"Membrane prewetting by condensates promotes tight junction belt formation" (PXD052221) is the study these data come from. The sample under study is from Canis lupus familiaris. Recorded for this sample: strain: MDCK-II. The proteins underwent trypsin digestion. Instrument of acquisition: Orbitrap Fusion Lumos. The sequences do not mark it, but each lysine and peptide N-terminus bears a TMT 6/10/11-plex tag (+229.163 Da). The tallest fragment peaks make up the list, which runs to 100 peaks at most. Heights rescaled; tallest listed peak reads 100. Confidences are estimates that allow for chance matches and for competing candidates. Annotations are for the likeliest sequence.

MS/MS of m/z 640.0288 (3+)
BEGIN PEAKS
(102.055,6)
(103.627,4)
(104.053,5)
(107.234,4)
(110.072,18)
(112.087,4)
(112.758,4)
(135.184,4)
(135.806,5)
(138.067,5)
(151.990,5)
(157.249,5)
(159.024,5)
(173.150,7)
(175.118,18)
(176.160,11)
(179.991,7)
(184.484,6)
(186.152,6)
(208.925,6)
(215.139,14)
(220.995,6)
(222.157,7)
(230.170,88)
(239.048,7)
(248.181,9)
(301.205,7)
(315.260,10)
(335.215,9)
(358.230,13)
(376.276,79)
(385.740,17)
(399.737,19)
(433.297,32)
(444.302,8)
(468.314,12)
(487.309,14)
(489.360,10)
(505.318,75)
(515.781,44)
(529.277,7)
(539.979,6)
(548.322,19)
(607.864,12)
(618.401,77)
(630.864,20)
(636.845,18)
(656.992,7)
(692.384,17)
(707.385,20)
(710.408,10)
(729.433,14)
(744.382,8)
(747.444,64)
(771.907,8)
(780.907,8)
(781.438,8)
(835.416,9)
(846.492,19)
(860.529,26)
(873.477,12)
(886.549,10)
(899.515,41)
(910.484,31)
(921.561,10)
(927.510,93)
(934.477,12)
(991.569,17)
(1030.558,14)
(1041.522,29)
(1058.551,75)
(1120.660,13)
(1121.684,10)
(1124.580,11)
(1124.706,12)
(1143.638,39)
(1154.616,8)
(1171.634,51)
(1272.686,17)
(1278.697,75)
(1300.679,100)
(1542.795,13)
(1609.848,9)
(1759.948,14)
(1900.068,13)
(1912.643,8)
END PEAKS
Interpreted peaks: y1 (376.276) | y2 (505.318) | y3 (618.401) | y4 (747.444) | y5 (860.529) | y6 (991.569) | b4²⁺ (335.215) | b5²⁺ (399.737) | b6 (927.510) | b7 (1058.551) | b8 (1171.634) | b9 (1300.679) | b10²⁺ (707.385) | b11 (1542.795) | b11²⁺ (771.907) | y2-H2O (487.309) | y4-H2O (729.433) | b2-NH3 (468.314) | b5-NH3 (781.438) | b6-NH3 (910.484) | b7-NH3 (1041.522) | b8-NH3 (1154.616) | a6 (899.515) | a7 (1030.558) | a8 (1143.638) | a9 (1272.686) | imm. E (102.055) | imm. M (104.053) | imm. R-NH3 (112.087) | whole tag (230.170)
Interpretation: VRPSEEMLELEK
ID confidence: 99%
Chemical formula: C78[13C]8H146N18[15N]2O26S
Theoretical neutral mass: 1917.0647 Da
Explained intensity: 61%
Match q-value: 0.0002
Measured neutral mass: 1917.065 Da
Residues whose order the peaks leave open: V1-S4